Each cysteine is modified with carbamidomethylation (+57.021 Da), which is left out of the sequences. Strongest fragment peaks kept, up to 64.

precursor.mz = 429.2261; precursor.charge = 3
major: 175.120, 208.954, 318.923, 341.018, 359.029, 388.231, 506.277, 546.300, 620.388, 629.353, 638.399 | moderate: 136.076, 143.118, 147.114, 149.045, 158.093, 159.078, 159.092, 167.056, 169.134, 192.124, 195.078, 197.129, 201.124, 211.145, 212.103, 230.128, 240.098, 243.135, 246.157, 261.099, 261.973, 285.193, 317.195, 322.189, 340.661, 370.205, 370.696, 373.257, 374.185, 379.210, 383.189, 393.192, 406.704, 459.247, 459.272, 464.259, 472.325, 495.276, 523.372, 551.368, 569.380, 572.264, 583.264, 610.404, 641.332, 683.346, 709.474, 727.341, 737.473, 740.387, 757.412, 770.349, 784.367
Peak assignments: 158.093 y1-NH3; 175.120 y1; 230.128 y3++; 240.098 b2-H2O; 322.189 y2; 370.696 y6-NH3++; 379.210 y6++; 459.247 y3; 464.259 y8++; 506.277 y9-NH3++; 629.353 y5; 740.387 y6-NH3; 757.412 y6
Peptide call: EQTGLQGIHFR 99%
Elemental formula: C56H88N18O17; Calculated mass: 1284.6575 Da; Intensity explained: 24%; Bond coverage: 6 of 10; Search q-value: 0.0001; Source protein: Uncharacterized protein (CHLRE_14g625750v5, A0A2K3CYB4); Measured neutral mass: 1284.656 Da

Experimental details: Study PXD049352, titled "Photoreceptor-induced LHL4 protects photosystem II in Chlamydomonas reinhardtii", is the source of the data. Species: Chlamydomonas reinhardtii. enzyme=trypsin. Acquired on Orbitrap Exploris 480.